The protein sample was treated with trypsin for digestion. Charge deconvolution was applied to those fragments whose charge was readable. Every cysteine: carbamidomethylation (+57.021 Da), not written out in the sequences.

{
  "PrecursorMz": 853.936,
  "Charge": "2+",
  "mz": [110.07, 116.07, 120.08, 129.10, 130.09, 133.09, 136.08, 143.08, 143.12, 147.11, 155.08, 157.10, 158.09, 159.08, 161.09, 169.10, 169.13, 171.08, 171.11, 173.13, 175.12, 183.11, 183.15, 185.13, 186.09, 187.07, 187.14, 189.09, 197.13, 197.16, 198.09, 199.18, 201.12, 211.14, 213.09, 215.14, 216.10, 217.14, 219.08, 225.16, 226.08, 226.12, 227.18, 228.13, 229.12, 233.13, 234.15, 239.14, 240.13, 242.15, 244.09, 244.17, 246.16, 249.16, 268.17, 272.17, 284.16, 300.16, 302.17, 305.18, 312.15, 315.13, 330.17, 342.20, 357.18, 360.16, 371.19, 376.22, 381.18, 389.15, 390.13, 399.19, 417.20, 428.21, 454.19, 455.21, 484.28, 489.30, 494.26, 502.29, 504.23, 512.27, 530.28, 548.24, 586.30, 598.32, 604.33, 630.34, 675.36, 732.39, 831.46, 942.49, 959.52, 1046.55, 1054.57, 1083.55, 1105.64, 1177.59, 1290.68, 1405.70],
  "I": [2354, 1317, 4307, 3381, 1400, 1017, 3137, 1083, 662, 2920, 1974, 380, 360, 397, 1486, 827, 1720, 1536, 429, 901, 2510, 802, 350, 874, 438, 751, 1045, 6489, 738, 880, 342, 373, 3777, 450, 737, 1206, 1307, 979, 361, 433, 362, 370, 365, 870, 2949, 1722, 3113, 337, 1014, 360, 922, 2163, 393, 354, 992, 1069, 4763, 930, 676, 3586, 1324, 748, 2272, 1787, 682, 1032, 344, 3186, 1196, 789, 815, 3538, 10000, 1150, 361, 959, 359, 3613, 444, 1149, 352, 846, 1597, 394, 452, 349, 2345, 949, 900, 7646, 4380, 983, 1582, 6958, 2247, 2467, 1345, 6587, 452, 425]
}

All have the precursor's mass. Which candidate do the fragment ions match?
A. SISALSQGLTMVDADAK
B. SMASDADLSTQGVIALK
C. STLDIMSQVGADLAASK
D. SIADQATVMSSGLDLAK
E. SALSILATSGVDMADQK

C - STLDIMSQVGADLAASK.

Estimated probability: 99%
Fragment ions: 129.10 -> y1-H2O, 130.09 -> y1-NH3, 143.08 -> internal AA, 147.11 -> y1, 157.10 -> internal VG, 159.08 -> internal AS, 161.09 -> a2, 171.08 -> b2-H2O, 185.13 -> internal LA, 187.07 -> internal AD, 187.14 -> internal TL-CO, 189.09 -> b2, 197.13 -> internal TL-H2O, 198.09 -> internal SQ-H2O, 201.12 -> internal LD-CO, 215.14 -> internal TL, 216.10 -> internal SQ, 219.08 -> internal MS, 228.13 -> internal QV, 229.12 -> internal LD, 234.15 -> y2, 244.09 -> internal GAD, 284.16 -> b3-H2O, 300.16 -> internal ADL, 302.17 -> b3, 305.18 -> y3, 312.15 -> internal TLD-H2O, 330.17 -> internal TLD, 342.20 -> internal LDI, 357.18 -> internal GADL, 360.16 -> internal DIM, 371.19 -> internal ADLA, 376.22 -> y4, 399.19 -> b4-H2O, 417.20 -> b4, 489.30 -> y5, 502.29 -> a5, 512.27 -> b5-H2O, 530.28 -> b5, 604.33 -> y6, 675.36 -> y7, 732.39 -> y8, 831.46 -> y9, 942.49 -> y10-NH3, 959.52 -> y10, 1046.55 -> y11, 1177.59 -> y12, 1290.68 -> y13, 1405.70 -> y14